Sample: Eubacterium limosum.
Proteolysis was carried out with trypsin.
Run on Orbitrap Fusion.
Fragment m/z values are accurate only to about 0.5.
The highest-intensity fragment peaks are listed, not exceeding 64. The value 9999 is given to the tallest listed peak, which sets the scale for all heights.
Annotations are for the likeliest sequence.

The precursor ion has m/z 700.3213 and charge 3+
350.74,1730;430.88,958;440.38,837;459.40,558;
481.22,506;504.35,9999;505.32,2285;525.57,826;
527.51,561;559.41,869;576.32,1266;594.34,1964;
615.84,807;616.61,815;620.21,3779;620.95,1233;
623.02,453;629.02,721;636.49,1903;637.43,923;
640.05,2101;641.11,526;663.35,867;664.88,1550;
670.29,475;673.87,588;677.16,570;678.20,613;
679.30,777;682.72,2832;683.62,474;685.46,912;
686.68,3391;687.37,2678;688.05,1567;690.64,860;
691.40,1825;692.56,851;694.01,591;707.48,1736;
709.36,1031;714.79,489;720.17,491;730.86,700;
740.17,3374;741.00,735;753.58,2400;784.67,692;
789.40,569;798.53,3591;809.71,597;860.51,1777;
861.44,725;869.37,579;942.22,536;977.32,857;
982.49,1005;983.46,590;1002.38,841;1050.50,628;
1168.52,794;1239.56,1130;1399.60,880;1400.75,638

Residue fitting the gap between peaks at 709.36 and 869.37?
The spacing comes out at 160.01. That corresponds to cysteine (C) with carbamidomethylation, residue mass 160.03.

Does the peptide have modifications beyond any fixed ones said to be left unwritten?
Yes. Modification(s): carbamidomethylation on C7, carbamidomethylation on C12 and oxidation on M17.

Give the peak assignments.
350.74 [y6++], 430.88 [y7++], 481.22 [b4+], 504.35 [y4+], 505.32 [y4+ iso1], 559.41 [y10++], 594.34 [b5+], 615.84 [y11++], 620.21 [b11++], 691.40 [b6-H2O+ or b12-H2O++], 709.36 [b6+], 740.17 [b13-H2O++], 753.58 [y13++], 789.40 [b14-H2O++], 798.53 [b14++], 860.51 [y7+], 861.44 [y7+ iso1], 869.37 [b7+], 942.22 [y16++], 977.32 [b17++], 982.49 [b8+], 983.46 [b8+ iso1], 1168.52 [b10+], 1239.56 [b11+], 1399.60 [b12+], 1400.75 [b12+ iso1]

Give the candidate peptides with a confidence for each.
SEYTLDC(cam)LGEAC(cam)PVPLM(ox)K (high)

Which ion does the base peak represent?
The peak at m/z 504.35 comes from y4+, that is, the last 4 residues (PLMK), charge 1+.

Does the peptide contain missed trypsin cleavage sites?
None.

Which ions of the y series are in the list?
y4, y6, y7, y10, y11, y13 and y16.

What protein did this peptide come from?
Response regulator SirA (B2M23_03320, A0AAC9QRZ5), residues 2 to 19; number of other genes with the same peptide: 1.